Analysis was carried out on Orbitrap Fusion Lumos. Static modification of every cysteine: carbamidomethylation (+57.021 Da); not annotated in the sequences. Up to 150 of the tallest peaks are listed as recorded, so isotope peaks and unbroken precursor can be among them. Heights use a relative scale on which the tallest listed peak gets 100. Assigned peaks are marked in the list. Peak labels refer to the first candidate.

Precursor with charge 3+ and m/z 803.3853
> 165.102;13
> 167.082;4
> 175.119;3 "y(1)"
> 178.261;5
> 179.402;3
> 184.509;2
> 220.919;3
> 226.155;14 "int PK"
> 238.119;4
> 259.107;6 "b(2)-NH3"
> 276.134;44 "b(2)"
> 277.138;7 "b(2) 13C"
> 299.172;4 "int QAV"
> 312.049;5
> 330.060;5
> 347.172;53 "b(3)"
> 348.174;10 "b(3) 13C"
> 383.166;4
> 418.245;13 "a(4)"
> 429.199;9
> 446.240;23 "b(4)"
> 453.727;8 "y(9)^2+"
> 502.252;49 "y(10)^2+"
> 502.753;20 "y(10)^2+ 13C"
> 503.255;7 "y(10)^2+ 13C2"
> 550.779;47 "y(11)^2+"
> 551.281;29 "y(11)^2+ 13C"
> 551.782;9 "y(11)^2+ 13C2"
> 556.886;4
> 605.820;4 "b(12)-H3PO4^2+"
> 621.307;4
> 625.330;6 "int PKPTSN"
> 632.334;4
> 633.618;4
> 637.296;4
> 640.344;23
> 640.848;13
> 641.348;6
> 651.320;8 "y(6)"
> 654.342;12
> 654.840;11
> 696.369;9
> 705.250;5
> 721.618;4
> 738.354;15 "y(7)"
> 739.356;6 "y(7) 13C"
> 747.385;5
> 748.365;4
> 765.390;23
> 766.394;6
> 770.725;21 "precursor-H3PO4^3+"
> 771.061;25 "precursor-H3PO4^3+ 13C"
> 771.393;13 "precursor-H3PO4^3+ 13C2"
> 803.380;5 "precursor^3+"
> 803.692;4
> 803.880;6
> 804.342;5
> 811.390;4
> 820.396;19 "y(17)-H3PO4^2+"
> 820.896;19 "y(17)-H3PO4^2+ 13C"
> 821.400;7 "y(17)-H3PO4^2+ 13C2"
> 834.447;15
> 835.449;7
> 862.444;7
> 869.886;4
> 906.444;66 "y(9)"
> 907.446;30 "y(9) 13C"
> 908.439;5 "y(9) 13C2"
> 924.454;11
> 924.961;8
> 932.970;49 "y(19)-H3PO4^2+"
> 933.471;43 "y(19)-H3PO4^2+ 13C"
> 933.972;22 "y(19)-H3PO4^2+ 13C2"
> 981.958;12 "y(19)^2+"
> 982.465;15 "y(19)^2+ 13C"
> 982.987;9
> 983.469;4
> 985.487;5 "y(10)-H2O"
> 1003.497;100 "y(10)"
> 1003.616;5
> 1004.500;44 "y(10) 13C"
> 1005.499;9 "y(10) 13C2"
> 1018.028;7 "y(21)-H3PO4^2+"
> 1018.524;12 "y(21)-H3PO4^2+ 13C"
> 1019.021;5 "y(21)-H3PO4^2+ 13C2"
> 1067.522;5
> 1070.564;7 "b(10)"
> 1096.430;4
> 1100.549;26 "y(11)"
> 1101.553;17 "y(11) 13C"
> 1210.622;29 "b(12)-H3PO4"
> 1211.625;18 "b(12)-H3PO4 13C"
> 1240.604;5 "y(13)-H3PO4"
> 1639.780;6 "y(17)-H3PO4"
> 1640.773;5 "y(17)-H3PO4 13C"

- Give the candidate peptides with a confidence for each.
  FQAVPKPTSNAS(ph)PPPASSGFNAR
Assignment confidence: good
Runners-up: none found

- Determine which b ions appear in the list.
  b2, b3, b4 and b10.

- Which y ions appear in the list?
  y1, y6, y7, y9, y10, y11 and y19.

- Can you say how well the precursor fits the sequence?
  The m/z calculates to 803.3847, so the error is +0.8 ppm.

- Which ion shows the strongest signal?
  The peak at m/z 1003.497 belongs to y(10), i.e. the last 10 residues (PPASSGFNAR), charge 1+.